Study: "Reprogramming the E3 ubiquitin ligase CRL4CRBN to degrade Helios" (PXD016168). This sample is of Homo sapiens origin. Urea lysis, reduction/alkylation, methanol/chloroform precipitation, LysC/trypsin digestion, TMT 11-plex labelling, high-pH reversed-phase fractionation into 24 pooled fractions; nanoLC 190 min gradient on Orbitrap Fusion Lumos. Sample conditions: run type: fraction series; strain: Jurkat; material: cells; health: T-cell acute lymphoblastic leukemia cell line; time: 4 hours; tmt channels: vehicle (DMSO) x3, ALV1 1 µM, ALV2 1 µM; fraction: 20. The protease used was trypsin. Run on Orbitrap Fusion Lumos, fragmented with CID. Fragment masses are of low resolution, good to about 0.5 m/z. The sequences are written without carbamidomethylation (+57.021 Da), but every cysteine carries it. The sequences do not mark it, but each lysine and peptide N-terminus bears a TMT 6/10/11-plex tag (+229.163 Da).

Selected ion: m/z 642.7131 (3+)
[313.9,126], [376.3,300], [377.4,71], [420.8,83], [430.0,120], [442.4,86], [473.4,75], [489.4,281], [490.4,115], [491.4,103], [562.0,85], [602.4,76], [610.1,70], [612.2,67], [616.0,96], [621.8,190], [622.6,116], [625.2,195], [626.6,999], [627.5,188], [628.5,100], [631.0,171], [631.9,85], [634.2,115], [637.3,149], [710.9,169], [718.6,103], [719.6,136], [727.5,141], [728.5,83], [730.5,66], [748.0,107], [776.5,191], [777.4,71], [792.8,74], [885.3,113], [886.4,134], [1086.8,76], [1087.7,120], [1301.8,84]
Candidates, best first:
- IVCQQLDLTHLK (prob. 0.99)
Calculated mass: 1925.1174 Da | Cleavages seen: 10 of 11 | Measured neutral mass: 1925.117 Da | Order taken from the database: L6-D7
Fragment assignments: 376.3: y1, 489.4: y2, 626.6: y3, 313.9: y3++, 727.5: y4, 792.8: y11++, 442.4: b2, 602.4: b3, 730.5: b4, 430.0: b5++, 1086.8: b7, 719.6: b10++, 377.4: y1 isotope, 490.4: y2 isotope, 627.5: y3 isotope, 728.5: y4 isotope